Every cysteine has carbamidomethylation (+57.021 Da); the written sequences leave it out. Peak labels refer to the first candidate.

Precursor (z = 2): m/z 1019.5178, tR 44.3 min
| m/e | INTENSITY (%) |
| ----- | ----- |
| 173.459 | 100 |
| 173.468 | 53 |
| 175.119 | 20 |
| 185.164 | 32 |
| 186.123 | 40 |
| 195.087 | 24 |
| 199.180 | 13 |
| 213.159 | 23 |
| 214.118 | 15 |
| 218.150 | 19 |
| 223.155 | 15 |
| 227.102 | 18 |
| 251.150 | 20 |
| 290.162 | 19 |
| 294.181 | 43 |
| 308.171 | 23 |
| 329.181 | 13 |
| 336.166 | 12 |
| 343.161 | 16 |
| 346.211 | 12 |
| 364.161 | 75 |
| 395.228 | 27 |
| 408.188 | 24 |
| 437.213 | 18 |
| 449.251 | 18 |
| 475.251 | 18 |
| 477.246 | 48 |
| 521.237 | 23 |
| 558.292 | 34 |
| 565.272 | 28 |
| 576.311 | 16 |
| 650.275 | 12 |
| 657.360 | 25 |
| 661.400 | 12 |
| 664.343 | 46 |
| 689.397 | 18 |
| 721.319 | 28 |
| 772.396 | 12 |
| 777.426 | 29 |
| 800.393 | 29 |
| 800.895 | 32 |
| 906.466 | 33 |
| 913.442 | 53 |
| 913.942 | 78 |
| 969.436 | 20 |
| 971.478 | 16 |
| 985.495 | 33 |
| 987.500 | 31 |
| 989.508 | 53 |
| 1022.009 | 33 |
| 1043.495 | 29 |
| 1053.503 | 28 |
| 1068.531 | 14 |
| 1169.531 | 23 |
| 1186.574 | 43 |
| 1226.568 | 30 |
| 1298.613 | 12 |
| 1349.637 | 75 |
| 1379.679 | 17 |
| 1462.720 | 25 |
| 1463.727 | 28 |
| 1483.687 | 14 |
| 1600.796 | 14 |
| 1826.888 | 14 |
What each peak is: {"y2": 294.181, "y3": 395.228, "y4": 558.292, "y5": 657.360, "y8": 971.478, "y10": 1186.574, "y11": 1349.637, "y12": 1462.720, "y13^2": 800.393, "y15^2": 913.442, "b2": 213.159, "b5": 576.311, "b6": 689.397, "b13-NH3": 1463.727, "a2": 185.164, "a6": 661.400, "internal PEH": 364.161, "internal PEHI": 477.246, "y13^2 13C": 800.895, "y15^2 13C": 913.942}
ID: IVPEHIYSQQADVYTFK - 99%
Mods: none
Molecular formula: C95H140N22O28
Error: +0.1 ppm
Backbone bonds with an ion: 10 of 16
Likely also present: HGLEQVIEM[Oxidation]PLNADEQAK [z=2] - b2 195.087, y2 218.150, b3 308.171, y3 346.211, b4 437.213, y4 475.251, b5 565.272, b6 664.343, b7 777.426, b8 906.466, y9 985.495, b9 1053.503

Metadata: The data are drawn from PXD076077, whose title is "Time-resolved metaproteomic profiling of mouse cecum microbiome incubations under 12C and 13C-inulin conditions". Cleaved with trypsin. Run on Orbitrap Fusion, fragmented with HCD.